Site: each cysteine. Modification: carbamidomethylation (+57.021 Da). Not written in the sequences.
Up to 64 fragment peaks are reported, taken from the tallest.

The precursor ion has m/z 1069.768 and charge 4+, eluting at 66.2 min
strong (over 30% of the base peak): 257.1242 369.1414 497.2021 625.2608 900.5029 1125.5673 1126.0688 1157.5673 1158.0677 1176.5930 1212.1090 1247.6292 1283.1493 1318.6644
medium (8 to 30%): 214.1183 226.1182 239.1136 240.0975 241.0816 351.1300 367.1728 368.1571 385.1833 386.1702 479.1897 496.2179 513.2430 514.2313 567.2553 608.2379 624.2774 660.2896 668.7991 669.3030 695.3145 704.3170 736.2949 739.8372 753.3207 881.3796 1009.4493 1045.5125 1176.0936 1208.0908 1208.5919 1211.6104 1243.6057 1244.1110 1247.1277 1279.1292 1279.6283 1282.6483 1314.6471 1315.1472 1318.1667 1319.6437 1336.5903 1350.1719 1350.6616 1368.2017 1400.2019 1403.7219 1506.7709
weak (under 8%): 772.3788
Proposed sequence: (pyro)-QEQQQQQQQQAAAVAAAATPQAQSSQPQSM(ox)LDQQRELAR (strong)
Formula: C173H283N59O66S; Intensity explained: 77%; Backbone bonds with an ion: 15 of 38; Taxon: Homo sapiens; Precursor neutral mass: 4275.043 Da; Order taken from the database: Q1-E2, Q9-A11, A12-V14, P20-D32, Q33-R39
Peak identities: internal AAA 214.1183, b2 241.0816, b3-H2O 351.1300, internal EQQ-H2O 368.1571, b3 369.1414, internal QQQ 385.1833, internal EQQ 386.1702, b4-H2O 479.1897, b4 497.2021, internal QQQQ 513.2430, b5-NH3 608.2379, b5 625.2608, b6-NH3 736.2949, b6 753.3207, b7 881.3796, y7 900.5029, b8 1009.4493, y20-CH4SO++ 1125.5673, y20-CH4SO++ isotope 1126.0688, y20++ 1157.5673, y20++ isotope 1158.0677, y21-CH4SO++ 1176.0936, y21-CH4SO++ isotope 1176.5930, y21++ 1208.0908, y21++ isotope 1208.5919, y22-CH4SO++ 1211.6104, y22-CH4SO++ isotope 1212.1090, y22++ 1243.6057, y22++ isotope 1244.1110, y23-CH4SO++ 1247.1277, y23-CH4SO++ isotope 1247.6292, y23++ 1279.1292, y23++ isotope 1279.6283, y24-CH4SO++ 1282.6483, y24-CH4SO++ isotope 1283.1493, y24++ 1314.6471, y24++ isotope 1315.1472, y25-CH4SO++ 1318.1667, y25-CH4SO++ isotope 1318.6644, b11 1336.5903, y25++ 1350.1719

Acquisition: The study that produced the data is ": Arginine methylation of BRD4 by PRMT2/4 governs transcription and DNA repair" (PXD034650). In terms of species, the sample is from Homo sapiens. Sample details: strain: HEK293T; material: Myc-BRD4 immunoprecipitate gel band; genotype: overexpression of Myc-BRD4. Proteins were cut into peptides with trypsin. Fragment spectra were generated by HCD and measured on Orbitrap Fusion Lumos.